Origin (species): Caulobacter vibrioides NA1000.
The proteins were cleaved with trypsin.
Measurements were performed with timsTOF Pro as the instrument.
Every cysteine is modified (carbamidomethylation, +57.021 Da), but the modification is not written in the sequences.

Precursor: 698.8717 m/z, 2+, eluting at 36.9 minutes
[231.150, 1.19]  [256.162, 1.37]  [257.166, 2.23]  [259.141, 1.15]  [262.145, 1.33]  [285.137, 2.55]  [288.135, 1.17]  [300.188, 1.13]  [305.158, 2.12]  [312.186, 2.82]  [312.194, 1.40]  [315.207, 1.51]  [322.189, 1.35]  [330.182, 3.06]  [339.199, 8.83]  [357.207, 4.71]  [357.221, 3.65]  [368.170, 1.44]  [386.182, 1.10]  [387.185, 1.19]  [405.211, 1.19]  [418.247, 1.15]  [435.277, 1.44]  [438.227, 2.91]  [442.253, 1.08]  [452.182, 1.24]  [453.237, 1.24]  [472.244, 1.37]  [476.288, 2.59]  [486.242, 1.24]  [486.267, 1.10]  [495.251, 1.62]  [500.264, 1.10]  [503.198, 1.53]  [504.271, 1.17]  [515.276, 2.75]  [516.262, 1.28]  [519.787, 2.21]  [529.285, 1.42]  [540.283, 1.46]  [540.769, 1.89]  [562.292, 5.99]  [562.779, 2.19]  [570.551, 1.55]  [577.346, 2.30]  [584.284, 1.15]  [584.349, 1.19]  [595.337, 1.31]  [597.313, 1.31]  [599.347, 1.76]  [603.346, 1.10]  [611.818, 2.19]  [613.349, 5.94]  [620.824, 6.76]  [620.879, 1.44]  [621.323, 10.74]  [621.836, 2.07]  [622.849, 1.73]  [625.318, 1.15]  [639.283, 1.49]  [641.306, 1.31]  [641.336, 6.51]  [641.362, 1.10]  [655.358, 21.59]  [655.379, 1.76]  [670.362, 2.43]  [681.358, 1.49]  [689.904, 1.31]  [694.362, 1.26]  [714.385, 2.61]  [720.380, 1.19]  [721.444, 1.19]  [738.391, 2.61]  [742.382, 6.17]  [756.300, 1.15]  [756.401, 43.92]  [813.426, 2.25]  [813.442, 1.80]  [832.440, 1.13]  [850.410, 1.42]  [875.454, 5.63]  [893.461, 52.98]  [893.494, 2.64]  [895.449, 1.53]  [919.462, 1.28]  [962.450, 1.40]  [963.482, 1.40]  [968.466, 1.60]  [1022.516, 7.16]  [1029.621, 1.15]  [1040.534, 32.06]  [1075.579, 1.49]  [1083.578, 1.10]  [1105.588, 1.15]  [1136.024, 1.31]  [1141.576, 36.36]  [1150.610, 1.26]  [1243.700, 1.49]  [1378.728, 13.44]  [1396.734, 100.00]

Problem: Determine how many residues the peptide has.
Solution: Residues: 12.

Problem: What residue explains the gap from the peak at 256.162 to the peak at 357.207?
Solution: It works out to 101.045, which fits threonine (T) (residue mass 101.048).

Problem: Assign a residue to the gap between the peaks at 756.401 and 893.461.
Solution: The separation is 137.060, consistent with histidine (H) at residue mass 137.059.

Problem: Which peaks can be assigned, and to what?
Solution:
m/z 256.162: b3
m/z 285.137: int. FH
m/z 305.158: y2-NH3
m/z 322.189: y2
m/z 339.199: b4-H2O
m/z 357.207: b4
m/z 368.170: int. TFH-H2O
m/z 386.182: int. TFH
m/z 418.247: y3-NH3
m/z 435.277: y3
m/z 438.227: y7-H2O 2+
m/z 486.267: b5-H2O
m/z 529.285: b10-H2O 2+
m/z 562.292: y9-H2O 2+
m/z 562.779: y9-NH3 2+
m/z 611.818: b11 2+
m/z 613.349: a6
m/z 620.824: y10 2+
m/z 641.336: b6
m/z 655.358: y5
m/z 670.362: y11 2+
m/z 738.391: y6-H2O
m/z 742.382: b7
m/z 756.401: y6
m/z 875.454: y7-H2O
m/z 893.461: y7
m/z 1022.516: y8-H2O
m/z 1040.534: y8
m/z 1141.576: y9
m/z 1396.734: parent

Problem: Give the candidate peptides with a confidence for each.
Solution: GVVTFHTGYLFR
Assignment confidence: high, 99%
Lower-ranked matches: n/a

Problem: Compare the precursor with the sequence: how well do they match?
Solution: Error in ppm: -0.8 (calculated m/z 698.8722).

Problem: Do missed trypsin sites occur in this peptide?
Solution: No missed sites.

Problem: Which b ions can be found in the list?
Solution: b3, b4, b6, b7 and b11.

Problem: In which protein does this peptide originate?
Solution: Uncharacterized protein (CCNA_00111, A0A0H3C3T1), residues 90 to 101.